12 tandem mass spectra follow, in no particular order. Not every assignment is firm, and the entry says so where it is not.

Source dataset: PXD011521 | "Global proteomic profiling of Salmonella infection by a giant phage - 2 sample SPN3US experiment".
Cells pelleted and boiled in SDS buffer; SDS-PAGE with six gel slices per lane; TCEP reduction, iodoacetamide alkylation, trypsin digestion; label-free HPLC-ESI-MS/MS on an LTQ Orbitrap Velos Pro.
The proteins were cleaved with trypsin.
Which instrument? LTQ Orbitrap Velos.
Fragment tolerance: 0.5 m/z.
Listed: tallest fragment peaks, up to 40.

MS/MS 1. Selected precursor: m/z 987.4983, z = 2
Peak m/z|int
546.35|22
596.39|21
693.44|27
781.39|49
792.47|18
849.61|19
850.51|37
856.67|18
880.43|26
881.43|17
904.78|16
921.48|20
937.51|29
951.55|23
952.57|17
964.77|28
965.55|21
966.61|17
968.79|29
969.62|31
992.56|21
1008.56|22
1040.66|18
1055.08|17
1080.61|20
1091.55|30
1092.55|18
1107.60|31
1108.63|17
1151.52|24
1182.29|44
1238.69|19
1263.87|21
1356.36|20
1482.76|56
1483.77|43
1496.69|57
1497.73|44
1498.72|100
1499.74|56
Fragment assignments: y6 at 546.35 | y7 at 693.44 | y8 at 792.47 | y9 at 921.48 | y10 at 992.56 | y11 at 1091.55 | y12 at 1238.69 | y14 at 1498.72 | y11 13C at 1092.55 | y14 13C at 1499.74
First choice: FLSQP(+15.99)FFVAEVFTGSPGK
Confidence in the match: 30%

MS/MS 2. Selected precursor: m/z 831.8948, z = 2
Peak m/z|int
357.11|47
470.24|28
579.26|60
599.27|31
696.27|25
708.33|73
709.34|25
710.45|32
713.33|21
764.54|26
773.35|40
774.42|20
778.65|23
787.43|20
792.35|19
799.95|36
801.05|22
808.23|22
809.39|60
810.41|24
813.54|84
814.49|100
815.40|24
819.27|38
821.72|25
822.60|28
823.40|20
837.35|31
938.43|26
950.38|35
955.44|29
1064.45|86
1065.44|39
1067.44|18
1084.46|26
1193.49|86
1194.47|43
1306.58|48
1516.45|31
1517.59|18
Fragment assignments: y5 at 579.26 | y6 at 708.33 | y7 at 837.35 | y8 at 950.38 | y9 at 1064.45 | y10 at 1193.49 | y11 at 1306.58 | y12++ at 710.45 | b3 at 357.11 | b4 at 470.24 | b5 at 599.27 | b6 at 713.33 | b8 at 955.44 | b9 at 1084.46 | b6-NH3 at 696.27 | b7-NH3 at 809.39 | b8-NH3 at 938.43 | b9-NH3 at 1067.44 | y6 13C at 709.34 | b7-NH3 13C at 810.41 | y9 13C at 1065.44 | y10 13C at 1194.47
First choice: DQLLENLQ(+0.98)EGM(+15.99)EVK
Confidence in the match: 98%
Formula: C69H115N17O28S
Calculated monoisotopic mass: 1661.7818 Da
Precursor error: -4.1 ppm
Bond coverage: 8 of 13

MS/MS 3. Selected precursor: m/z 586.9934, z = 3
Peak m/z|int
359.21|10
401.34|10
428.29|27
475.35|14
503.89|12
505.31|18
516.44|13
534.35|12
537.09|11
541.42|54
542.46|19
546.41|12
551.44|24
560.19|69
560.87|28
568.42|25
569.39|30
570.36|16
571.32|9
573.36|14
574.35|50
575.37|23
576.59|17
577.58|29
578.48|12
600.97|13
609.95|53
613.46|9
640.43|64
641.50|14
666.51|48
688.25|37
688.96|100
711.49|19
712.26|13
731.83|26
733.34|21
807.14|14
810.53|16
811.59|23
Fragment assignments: y4 at 428.29 | y5 at 541.42 | y6 at 640.43 | y8 at 810.53 | y12++ at 613.46 | y16++ at 811.59 | b5 at 534.35 | b9++ at 475.35 | b10++ at 503.89 | b11++ at 560.19 | b12++ at 609.95 | b13++ at 666.51 | b16++ at 807.14 | y5 13C at 542.46 | y6 13C at 641.50
First choice: HSPLVNN(+0.98)GEGLVLPALK
Confidence in the match: 90%
Other possibilities: HSPLVN(+0.98)NGEGLVLPALK (10%)
Formula: C79H131N21O24
Calculated monoisotopic mass: 1757.9676 Da
Precursor error: -5.2 ppm
Bond coverage: 8 of 16

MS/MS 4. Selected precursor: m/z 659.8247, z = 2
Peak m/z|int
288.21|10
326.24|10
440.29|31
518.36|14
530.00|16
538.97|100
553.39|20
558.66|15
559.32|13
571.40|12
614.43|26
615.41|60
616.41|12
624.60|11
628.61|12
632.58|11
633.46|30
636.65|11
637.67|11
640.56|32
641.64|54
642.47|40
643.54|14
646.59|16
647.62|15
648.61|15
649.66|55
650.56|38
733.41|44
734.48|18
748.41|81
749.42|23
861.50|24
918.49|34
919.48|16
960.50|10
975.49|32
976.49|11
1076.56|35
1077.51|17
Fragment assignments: y2 at 288.21 | y4 at 518.36 | y5 at 633.46 | y6 at 748.41 | y7 at 861.50 | y8 at 918.49 | y9 at 975.49 | y10 at 1076.56 | y10++ at 538.97 | b6 at 571.40 | y10-H2O++ at 530.00 | b3-H2O at 326.24 | b5-H2O at 440.29 | b6-H2O at 553.39 | y6 13C at 749.42 | y8 13C at 919.48 | y9 13C at 976.49 | y10 13C at 1077.51
First choice: EITGGLDDTQ(+0.98)LR
Confidence in the match: 95%
Formula: C54H91N15O23
Calculated monoisotopic mass: 1317.6412 Da
Precursor error: -4.8 ppm
Bond coverage: 8 of 11

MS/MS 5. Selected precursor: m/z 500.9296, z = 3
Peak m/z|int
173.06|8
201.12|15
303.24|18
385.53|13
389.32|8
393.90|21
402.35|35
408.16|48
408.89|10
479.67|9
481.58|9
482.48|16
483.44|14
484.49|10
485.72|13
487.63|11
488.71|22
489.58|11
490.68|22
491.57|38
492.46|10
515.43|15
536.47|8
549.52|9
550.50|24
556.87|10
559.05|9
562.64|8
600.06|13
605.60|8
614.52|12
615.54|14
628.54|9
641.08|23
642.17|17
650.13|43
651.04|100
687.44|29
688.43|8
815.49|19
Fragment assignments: y2 at 303.24 | y3 at 402.35 | y4 at 515.43 | y6 at 687.44 | y8++ at 482.48 | y9++ at 559.05 | y10++ at 615.54 | y11++ at 651.04 | b2 at 201.12 | b7++ at 408.16 | b10++ at 550.50 | b11++ at 600.06 | a2 at 173.06 | y6 13C at 688.43
First choice: AEAIH(+15.99)YIGDLVQR
Confidence in the match: 70%

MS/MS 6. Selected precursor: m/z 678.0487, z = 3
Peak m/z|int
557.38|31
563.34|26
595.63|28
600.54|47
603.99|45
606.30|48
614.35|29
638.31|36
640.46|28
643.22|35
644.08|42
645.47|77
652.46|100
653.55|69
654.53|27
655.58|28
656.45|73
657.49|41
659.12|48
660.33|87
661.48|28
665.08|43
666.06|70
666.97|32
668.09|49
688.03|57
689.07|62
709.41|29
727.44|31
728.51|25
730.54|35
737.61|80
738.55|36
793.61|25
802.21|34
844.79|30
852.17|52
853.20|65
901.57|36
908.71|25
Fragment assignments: y14++ at 689.07 | y17++ at 853.20 | b5 at 557.38 | b6 at 656.45 | b7 at 727.44 | y16-H2O++ at 793.61 | b7-H2O at 709.41 | b6 13C at 657.49
First choice: TLLTQVAPP(+15.99)GVTAHVVDVAK
Confidence in the match: 35%

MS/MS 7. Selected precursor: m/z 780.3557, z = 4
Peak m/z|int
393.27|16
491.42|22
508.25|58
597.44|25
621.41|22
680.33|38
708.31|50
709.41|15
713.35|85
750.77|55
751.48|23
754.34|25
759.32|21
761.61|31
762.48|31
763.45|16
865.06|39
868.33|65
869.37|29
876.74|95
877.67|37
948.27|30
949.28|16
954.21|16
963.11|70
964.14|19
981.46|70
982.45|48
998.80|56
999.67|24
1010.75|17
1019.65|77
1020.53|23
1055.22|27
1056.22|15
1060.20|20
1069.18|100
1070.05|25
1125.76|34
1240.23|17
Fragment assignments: y3 at 393.27 | y4 at 508.25 | y5 at 621.41 | y6 at 708.31 | y7 at 868.33 | y8 at 981.46 | y8++ at 491.42 | y10++ at 597.44 | y16++ at 963.11 | b19++ at 1125.76 | y16-H2O++ or b16-H2O++ at 954.21 | y6 13C at 709.41 | y7 13C at 869.37 | y8 13C at 982.45
First choice: YTEAQHDAYN(+0.98)PFETEQLVIC(+57.02)SLDFAR
Confidence in the match: 45%
Other possibilities: YTEAQHDAYNPFETEQ(+0.98)LVIC(+57.02)SLDFAR (25%); YTEAQHDAYNPFETEQLVIC(+57.02)SLDFAR at M+1 (15%)

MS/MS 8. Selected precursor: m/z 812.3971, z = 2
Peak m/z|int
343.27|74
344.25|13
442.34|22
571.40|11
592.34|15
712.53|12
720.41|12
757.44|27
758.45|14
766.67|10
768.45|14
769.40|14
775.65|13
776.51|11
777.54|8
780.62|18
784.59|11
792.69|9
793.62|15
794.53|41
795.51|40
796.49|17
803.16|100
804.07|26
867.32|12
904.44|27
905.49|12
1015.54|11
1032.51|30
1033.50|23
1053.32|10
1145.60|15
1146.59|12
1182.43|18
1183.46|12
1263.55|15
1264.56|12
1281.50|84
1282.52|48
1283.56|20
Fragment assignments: y3 at 343.27 | y4 at 442.34 | y5 at 571.40 | y7 at 757.44 | y8 at 904.44 | y9 at 1032.51 | y10 at 1145.60 | y12++ at 712.53 | b5 at 592.34 | b6 at 720.41 | b7 at 867.32 | b9 at 1053.32 | b10 at 1182.43 | b11 at 1281.50 | b11-H2O at 1263.55 | parent-H2O++ at 803.16 | y7 13C at 758.45 | y8 13C at 905.49 | y9 13C at 1033.50 | y10 13C at 1146.59 | b10 13C at 1183.46 | b11 13C at 1282.52
First choice: VTDYLQM(+15.99)GQ(+0.98)EVPVK
Confidence in the match: 98%
Formula: C71H114N16O25S
Calculated monoisotopic mass: 1622.7862 Da
Precursor error: -4.0 ppm
Bond coverage: 8 of 13

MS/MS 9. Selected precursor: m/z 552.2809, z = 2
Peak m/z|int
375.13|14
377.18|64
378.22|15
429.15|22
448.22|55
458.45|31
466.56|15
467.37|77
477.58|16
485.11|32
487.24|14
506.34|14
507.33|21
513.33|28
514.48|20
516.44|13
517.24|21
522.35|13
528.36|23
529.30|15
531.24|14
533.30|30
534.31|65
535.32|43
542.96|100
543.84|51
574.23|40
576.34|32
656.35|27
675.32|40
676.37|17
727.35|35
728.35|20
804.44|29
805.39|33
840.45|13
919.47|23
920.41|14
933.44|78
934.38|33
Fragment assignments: y3 at 377.18 | y4 at 448.22 | y6 at 675.32 | y7 at 804.44 | y8 at 933.44 | y8++ at 467.37 | b4 at 429.15 | b6 at 656.35 | b7 at 727.35 | y3 13C at 378.22 | y6 13C at 676.37 | b7 13C at 728.35 | y8 13C at 934.38
First choice: AVQ(+0.98)EQVATEK
Confidence in the match: 90%
Formula: C46H78N12O19
Calculated monoisotopic mass: 1102.5506 Da
Precursor error: -3.1 ppm
Bond coverage: 5 of 9

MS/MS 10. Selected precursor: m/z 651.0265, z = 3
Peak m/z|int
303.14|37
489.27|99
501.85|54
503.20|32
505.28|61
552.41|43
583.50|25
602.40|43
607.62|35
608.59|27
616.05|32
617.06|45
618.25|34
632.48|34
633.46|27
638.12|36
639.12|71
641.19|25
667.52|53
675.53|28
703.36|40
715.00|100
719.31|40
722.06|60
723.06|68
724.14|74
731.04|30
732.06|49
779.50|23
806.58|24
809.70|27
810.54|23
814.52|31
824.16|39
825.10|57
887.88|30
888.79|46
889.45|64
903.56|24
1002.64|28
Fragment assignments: y2 at 303.14 | y3 at 505.28 | y4 at 618.25 | y5 at 719.31 | b8 at 889.45 | b9 at 1002.64 | b9++ at 501.85 | b10++ at 552.41 | b11++ at 617.06 | b12++ at 667.52 | b13++ at 724.14 | b14++ at 825.10 | b15++ at 888.79 | y13-H2O++ at 806.58
First choice: LAHPIIPFITETIW(+15.99)QR
Confidence in the match: 70%

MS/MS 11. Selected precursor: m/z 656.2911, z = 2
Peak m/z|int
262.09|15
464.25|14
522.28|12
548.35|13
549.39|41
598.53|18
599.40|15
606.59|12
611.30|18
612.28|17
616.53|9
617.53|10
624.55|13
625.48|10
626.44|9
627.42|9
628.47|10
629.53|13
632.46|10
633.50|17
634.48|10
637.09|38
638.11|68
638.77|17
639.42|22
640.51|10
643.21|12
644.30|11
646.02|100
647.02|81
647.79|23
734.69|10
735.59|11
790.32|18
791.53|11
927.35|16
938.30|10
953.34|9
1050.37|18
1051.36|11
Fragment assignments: nothing assigned
First choice: no peptide assigned

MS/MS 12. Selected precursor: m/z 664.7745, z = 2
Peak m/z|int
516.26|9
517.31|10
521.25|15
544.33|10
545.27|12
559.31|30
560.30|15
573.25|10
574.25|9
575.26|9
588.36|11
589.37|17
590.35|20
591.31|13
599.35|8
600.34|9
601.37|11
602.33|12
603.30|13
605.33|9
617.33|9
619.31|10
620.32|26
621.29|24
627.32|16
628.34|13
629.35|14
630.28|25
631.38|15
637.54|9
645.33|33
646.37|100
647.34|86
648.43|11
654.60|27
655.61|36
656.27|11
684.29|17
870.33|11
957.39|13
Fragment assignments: y5 at 521.25 | y6 at 684.29 | y8 at 870.33 | y9 at 957.39 | y11++ at 600.34 | b5 at 516.26 | b6 at 645.33 | parent-H2O++ at 655.61
First choice: ELESGQ(+0.98)YSDGDK
Confidence in the match: 98%
Formula: C54H81N13O26
Calculated monoisotopic mass: 1327.5416 Da
Precursor error: -5.4 ppm
Bond coverage: 6 of 11